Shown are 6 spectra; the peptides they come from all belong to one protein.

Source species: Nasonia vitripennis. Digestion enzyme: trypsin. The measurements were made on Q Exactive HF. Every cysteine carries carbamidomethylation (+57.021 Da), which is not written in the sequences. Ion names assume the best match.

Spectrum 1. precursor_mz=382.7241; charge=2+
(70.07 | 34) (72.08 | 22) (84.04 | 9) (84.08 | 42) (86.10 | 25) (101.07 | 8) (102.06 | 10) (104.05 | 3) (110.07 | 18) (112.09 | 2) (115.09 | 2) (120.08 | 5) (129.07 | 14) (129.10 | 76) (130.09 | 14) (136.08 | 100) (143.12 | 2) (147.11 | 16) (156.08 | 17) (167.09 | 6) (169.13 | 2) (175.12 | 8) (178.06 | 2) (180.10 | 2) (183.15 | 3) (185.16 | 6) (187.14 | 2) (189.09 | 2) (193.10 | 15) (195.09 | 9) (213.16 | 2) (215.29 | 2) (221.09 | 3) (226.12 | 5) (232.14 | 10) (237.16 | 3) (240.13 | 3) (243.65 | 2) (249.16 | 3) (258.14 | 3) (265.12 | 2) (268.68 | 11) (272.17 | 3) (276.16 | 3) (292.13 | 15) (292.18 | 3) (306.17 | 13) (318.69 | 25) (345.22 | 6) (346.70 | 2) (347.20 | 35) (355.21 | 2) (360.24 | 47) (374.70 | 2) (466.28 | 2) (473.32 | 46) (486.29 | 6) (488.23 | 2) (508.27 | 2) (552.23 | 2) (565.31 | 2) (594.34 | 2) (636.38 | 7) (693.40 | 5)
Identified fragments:
147.11  y1
360.24  y3
473.32  y4
237.16  y4++
636.38  y5
318.69  y5++
693.40  y6
347.20  y6++
129.07  b2
292.13  b3
129.10  y1-H2O
130.09  y1-NH3
101.07  a2
193.10  internal-GY-CO
221.09  internal-GY
84.08  imm K-NH3
86.10  imm L/I
112.09  imm R-NH3
136.08  imm Y
Candidate sequences:
  AGYLGRK (prob. 0.99)

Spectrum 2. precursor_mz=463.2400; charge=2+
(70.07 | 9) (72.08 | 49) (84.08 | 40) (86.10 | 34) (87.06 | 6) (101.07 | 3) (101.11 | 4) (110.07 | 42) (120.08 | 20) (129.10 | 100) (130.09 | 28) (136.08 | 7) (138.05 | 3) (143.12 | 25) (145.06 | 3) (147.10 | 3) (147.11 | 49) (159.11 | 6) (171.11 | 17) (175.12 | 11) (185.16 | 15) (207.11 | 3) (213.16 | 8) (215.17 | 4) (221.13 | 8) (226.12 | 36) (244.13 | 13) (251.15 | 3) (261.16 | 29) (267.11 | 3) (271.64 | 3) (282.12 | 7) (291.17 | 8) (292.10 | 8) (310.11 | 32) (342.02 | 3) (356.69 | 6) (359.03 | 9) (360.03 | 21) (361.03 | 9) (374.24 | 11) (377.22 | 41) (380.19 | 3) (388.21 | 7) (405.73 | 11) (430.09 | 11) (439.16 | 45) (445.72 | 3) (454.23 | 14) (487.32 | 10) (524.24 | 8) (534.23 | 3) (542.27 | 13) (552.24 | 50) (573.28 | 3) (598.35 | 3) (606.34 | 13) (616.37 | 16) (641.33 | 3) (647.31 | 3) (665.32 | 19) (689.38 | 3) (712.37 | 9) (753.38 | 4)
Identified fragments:
147.11  y1
261.16  y2
374.24  y3
487.32  y4
616.37  y5
377.22  y6++
405.73  y7++
310.11  b3
439.16  b4
552.24  b5
665.32  b6
129.10  y1-H2O
130.09  y1-NH3
244.13  y2-NH3
598.35  y5-H2O
292.10  b3-H2O
534.23  b5-H2O
647.31  b6-H2O
145.06  a2
282.12  a3
524.24  a5
454.23  prec-H2O++
267.11  internal-HE
380.19  internal-HEI
84.08  imm K-NH3
86.10  imm L/I
87.06  imm N
101.11  imm K
110.07  imm H
Candidate sequences:
  DGHEILNK (prob. 0.99)

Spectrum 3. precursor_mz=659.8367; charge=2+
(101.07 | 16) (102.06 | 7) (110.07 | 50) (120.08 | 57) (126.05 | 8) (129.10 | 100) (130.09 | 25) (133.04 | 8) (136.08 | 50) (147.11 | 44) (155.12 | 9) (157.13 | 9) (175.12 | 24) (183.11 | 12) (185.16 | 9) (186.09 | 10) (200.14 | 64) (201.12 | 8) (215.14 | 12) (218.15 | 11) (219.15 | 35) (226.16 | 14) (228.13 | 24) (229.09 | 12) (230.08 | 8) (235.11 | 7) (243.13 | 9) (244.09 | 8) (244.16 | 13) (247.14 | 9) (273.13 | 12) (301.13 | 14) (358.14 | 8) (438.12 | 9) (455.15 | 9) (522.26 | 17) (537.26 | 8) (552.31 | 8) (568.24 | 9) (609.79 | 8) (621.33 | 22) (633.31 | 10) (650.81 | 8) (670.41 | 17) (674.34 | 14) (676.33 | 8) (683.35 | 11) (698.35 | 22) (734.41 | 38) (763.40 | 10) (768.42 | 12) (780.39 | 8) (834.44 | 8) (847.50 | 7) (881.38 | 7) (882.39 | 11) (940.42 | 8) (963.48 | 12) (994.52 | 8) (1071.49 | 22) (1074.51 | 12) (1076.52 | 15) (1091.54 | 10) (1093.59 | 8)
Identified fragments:
147.11  y1
522.26  y4
621.33  y5
734.41  y6
847.50  y7
229.09  b3
358.14  b4
698.35  b7
129.10  y1-H2O
130.09  y1-NH3
670.41  y6-CH4SO
455.15  b5-NH3
568.24  b6-NH3
780.39  b8-NH3
102.06  imm E
Candidate sequences:
  GGNENILVEM(+15.99)VK (prob. 0.99)
Likely also present: NIQEAGTDVIMK, charge 2, m/z 659.84; its peaks: b2 228.13, y7 763.40, y8 834.44, y9 963.48, y10 1091.54

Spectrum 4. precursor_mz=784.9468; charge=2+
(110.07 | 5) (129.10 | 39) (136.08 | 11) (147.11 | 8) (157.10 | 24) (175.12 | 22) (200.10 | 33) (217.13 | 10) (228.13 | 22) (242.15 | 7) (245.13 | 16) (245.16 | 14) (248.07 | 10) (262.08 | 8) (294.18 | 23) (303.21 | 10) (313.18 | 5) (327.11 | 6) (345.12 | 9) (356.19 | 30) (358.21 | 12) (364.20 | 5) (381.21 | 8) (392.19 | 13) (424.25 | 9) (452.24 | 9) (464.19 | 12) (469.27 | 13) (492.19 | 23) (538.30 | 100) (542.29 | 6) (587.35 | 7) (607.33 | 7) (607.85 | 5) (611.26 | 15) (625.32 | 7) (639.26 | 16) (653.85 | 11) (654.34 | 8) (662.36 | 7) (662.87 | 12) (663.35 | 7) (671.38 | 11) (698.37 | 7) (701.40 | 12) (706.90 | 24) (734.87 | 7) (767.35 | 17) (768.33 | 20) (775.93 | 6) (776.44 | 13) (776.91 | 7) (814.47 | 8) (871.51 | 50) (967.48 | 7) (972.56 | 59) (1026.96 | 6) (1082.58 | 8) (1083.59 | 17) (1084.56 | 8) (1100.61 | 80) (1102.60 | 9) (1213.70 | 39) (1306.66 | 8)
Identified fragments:
175.12  y1
303.21  y2
701.40  y6
871.51  y8
972.56  y9
1100.61  y10
1213.70  y11
671.38  y12++
706.90  y13++
157.10  b2
228.13  b3
356.19  b4
469.27  b5
1083.59  y10-NH3
662.87  y12-NH3++
129.10  a2
200.10  internal-AQ
242.15  internal-QI
Candidate sequences:
  GVAQIQTGLNNAVKR (prob. 0.99)

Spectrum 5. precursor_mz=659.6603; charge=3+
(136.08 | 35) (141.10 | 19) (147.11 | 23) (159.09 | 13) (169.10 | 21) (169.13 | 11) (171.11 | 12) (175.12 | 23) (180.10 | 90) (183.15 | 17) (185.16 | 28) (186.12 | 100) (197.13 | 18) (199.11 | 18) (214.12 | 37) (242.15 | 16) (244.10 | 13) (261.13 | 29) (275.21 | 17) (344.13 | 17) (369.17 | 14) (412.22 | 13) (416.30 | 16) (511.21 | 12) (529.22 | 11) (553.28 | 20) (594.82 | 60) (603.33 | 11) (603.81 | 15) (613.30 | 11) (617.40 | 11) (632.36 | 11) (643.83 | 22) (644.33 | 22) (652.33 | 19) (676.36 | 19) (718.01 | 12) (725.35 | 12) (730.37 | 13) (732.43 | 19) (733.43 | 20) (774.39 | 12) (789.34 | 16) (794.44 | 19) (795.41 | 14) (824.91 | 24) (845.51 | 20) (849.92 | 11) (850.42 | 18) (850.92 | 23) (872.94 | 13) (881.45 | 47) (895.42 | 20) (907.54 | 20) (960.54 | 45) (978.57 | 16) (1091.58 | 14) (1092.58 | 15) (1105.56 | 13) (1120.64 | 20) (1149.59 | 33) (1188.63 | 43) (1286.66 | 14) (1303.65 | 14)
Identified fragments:
147.11  y1
275.21  y2
617.40  y5
732.43  y6
845.51  y7
960.54  y8
1091.58  y9
1188.63  y10
594.82  y10++
1303.65  y11
652.33  y11++
730.37  y13++
261.13  b2
789.34  b7
849.92  y15-H2O++
850.42  y15-NH3++
197.13  b2-CH4SO
725.35  b7-CH4SO
344.13  internal-DPM
369.17  internal-GVDP
850.92  y15-NH3++ iso1
Candidate sequences:
  LM(+15.99)QEGVDPMDLDQLTKK (prob. 0.99)
Likely also present: NVLTNFHGMDLTTDKLR, charge 3, m/z 659.01; its peaks: y1 175.12, b2 214.12, y3 416.30, y6 733.43, y9 1092.58, y10 1149.59

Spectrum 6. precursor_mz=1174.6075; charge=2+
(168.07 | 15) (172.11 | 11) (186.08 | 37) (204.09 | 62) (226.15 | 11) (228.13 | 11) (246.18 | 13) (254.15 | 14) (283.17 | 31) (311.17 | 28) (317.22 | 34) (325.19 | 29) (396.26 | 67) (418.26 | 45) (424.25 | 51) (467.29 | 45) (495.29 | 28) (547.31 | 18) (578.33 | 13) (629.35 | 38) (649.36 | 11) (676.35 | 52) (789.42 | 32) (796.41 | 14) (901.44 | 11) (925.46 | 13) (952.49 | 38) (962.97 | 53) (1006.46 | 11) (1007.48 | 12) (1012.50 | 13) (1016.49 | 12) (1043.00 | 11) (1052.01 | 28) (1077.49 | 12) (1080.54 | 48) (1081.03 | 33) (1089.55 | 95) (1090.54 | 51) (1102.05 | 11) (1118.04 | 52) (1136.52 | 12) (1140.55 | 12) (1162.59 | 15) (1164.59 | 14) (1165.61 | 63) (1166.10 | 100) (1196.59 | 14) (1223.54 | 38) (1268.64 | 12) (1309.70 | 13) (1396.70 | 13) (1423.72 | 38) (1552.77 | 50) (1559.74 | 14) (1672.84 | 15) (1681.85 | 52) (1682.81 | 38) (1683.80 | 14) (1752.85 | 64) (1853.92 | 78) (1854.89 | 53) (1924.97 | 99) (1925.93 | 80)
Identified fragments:
246.18  y2
317.22  y3
418.26  y4
547.31  y5
676.35  y6
789.42  y7
952.49  y8
1080.54  y9
1309.70  y11
1423.72  y12
1552.77  y13
1752.85  y15
1853.92  y16
1924.97  y17
962.97  y17++
1012.50  y18++
1089.55  y20++
1118.04  y21++
325.19  b4
424.25  b5
495.29  b6
796.41  b9
925.46  b10
1140.55  b12
1268.64  b13
1396.70  b14
1559.74  b15
1672.84  b16
901.44  b17++
1016.49  b19++
1052.01  b20++
1081.03  y20-NH3++
578.33  b7-H2O
649.36  b8-H2O
1007.48  b19-H2O++
1043.00  b20-H2O++
467.29  a6
1165.61  prec-H2O++
1166.10  prec-NH3++
228.13  internal-GVA
254.15  internal-PGV
311.17  internal-GPGV
Candidate sequences:
  LGPGVATAEENTKQYLEETAVK (prob. 0.99)

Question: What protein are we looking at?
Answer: Trifunctional enzyme subunit alpha, mitochondrial (A0A7M7GF85).

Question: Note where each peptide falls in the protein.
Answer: DGHEILNK (123-130), LGPGVATAEENTKQYLEETAVK (226-247), GVAQIQTGLNNAVKR (402-416), LMQEGVDPMDLDQLTKK (563-579), GGNENILVEMVK (615-626), AGYLGRK (627-633).

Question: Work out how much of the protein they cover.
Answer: The covered part amounts to 81 of 765 residues (11%).